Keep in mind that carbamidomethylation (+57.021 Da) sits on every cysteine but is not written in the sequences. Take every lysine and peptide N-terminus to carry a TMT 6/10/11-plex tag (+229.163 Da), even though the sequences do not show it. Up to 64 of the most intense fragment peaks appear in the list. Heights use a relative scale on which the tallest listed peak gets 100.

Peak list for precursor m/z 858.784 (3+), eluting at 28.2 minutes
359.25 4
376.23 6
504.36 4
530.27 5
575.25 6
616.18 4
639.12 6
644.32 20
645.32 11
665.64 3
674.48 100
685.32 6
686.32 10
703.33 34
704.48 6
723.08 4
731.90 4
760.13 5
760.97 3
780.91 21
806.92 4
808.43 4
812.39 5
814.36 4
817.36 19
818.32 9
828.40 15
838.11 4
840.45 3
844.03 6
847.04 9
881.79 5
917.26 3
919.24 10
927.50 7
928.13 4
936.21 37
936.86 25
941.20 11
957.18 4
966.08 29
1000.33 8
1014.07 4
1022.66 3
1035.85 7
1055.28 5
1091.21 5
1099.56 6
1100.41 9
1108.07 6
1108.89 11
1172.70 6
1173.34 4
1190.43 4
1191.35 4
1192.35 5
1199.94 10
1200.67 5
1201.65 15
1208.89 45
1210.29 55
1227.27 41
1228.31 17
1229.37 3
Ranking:
1. EGNNPAENGDAKTDQAQK 99%
PTMs: only the fixed ones
Elemental formula: C98[13C]12H179N28[15N]3O39
Bond coverage: 14 of 17
Observed mass: 2573.330 Da
Fragment matches: 674.48 is y8++; 1227.27 is b10; 936.21 is b14++; 703.33 is y4; 966.08 is y14++; 644.32 is b4 or y14+++; 817.36 is y11++; 1228.31 is b10 isotope; 828.40 is b12++; 1108.89 is y17++; 941.20 is b7; 919.24 is y6; 686.32 is y4-NH3; 1100.41 is b17++; 1000.33 is b15++; 1035.85 is b16++; 376.23 is y1; 704.48 is y4 isotope; 575.25 is y3; 685.32 is y4-H2O; 812.39 is b6; 881.79 is y12++; 530.27 is b3; 1055.28 is b8; 731.90 is y9++; 504.36 is y2; 917.26 is y13++

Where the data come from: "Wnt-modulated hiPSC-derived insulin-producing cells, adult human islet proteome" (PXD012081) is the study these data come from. Sample organism: Homo sapiens. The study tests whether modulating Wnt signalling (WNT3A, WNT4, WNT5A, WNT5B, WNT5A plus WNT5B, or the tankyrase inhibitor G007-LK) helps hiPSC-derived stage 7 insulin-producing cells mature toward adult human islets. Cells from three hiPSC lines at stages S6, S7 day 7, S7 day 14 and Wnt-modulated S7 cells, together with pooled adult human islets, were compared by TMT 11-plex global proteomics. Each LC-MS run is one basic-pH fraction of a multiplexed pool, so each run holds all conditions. Proteolysis was carried out with trypsin. Fragmentation: CID; instrument: Orbitrap Fusion. Fragment m/z values are accurate only to about 0.5.